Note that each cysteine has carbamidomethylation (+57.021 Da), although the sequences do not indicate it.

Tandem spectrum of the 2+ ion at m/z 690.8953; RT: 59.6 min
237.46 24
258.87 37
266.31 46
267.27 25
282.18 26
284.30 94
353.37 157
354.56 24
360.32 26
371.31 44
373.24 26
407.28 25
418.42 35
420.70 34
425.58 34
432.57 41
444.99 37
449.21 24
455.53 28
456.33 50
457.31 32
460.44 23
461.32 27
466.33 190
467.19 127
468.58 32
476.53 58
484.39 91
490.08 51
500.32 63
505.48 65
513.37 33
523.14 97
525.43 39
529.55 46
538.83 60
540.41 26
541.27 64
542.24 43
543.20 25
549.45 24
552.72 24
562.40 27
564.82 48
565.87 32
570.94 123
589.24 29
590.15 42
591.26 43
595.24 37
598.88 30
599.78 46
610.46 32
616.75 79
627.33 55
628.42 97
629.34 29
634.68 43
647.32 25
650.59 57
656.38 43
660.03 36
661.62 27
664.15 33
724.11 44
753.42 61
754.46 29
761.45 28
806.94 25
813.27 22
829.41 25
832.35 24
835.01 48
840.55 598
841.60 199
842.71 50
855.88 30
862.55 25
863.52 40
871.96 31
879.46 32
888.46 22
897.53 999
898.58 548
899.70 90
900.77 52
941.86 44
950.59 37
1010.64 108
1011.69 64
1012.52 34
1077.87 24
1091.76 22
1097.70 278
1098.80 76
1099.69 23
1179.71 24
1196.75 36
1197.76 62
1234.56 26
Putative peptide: SPVSIGPDQVLLR
Match confidence: near certain, 99%
PTMs: none; Elemental formula: C61H105N17O19; Calculated monoisotopic mass: 1379.7773 Da; Matched intensity: 57%; Bond coverage: 7 of 12; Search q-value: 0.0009; Measured neutral mass: 1379.776 Da; Order taken from the database: S1-P2, P7-D8, V10-R13
Peak identities:
284.30  b3
353.37  b4-H2O
354.56  b4-H2O M+1
371.31  b4
456.33  a5
466.33  b5-H2O
484.39  b5
500.32  y4
541.27  b6
628.42  y5
629.34  y5 M+1
753.42  b8
754.46  b8 M+1
840.55  y7
841.60  y7 M+1
863.52  b9-H2O
897.53  y8
898.58  y8 M+1
1010.64  y9
1011.69  y9 M+1
1097.70  y10
1098.80  y10 M+1
1179.71  y11-NH3
1196.75  y11

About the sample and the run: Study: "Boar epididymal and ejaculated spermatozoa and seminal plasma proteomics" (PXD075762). The biological material was derived from Sus scrofa domesticus. The study characterises the proteomes of boar epididymal spermatozoa, ejaculated spermatozoa and seminal plasma to identify seminal plasma proteins bound to ejaculated sperm. Pooled samples from several boars were separated by SDS-PAGE into 20 gel bands each, and each band was analysed by nanoLC-MS/MS, in technical triplicate for the sperm samples. Recorded for this sample: strain: Pietrain; material: ejaculated spermatozoa; health: mature fertile; fraction: gel band 3; extract: SDS extraction, SDS-PAGE in-gel tryptic digest. Digest: trypsin. Instrument: LTQ Orbitrap Velos (fragmentation by CID). Fragments were measured at unit resolution, so match them within 0.5 m/z.